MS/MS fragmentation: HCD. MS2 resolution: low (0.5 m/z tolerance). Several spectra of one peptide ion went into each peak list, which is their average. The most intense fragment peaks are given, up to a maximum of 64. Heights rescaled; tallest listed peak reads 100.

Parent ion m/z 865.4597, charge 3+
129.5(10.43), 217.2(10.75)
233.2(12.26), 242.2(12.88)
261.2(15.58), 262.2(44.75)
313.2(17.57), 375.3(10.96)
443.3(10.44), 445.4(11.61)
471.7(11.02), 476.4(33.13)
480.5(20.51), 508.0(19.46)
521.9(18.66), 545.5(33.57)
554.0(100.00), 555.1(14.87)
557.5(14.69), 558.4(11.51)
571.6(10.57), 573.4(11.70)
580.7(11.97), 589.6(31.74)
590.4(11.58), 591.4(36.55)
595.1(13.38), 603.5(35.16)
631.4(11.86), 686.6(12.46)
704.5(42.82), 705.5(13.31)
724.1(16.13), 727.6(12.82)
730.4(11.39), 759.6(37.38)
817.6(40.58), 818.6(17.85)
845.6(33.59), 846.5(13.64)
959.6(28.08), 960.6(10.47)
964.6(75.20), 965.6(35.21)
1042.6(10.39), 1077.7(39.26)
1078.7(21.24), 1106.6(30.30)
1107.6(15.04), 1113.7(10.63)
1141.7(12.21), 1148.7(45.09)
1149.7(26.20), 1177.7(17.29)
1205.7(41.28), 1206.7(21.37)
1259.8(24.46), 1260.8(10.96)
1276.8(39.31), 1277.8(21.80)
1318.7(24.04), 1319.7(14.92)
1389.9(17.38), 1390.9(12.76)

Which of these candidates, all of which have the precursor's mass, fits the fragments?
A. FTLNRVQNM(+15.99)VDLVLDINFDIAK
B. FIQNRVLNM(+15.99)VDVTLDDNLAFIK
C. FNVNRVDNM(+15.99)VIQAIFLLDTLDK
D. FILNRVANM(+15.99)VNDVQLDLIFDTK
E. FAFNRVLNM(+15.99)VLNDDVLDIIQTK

Result: C, FNVNRVDNM(+15.99)VIQAIFLLDTLDK. Counting the matched b and y ions gives 3 for A, 4 for B, 23 for C, 3 for D and 3 for E.

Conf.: high, 99%
Marked peaks: b2 or y2 262.2 | y3 375.3 | y4 476.4 | b8++ 480.5 | b9++ 554.0 | y5-H2O 573.4 | y5 591.4 | b10++ 603.5 | b5 631.4 | y12-H2O++ or y6-H2O 686.6 | y6 704.5 | y6 isotope 705.5 | b12++ 724.1 | b6 730.4 | b13++ 759.6 | y7 817.6 | b7 845.6 | b7 isotope 846.5 | b8 959.6 | b8 isotope 960.6 | y8 964.6 | y8 isotope 965.6 | y9 1077.7 | y9 isotope 1078.7 | b9 1106.6 | b9 isotope 1107.6 | y10 1148.7 | y10 isotope 1149.7 | a10 1177.7 | b10 1205.7 | b10 isotope 1206.7 | y11-NH3 1259.8 | y11-NH3 isotope 1260.8 | y11 1276.8 | y11 isotope 1277.8 | b11 1318.7 | b11 isotope 1319.7 | y12 1389.9 | y12 isotope 1390.9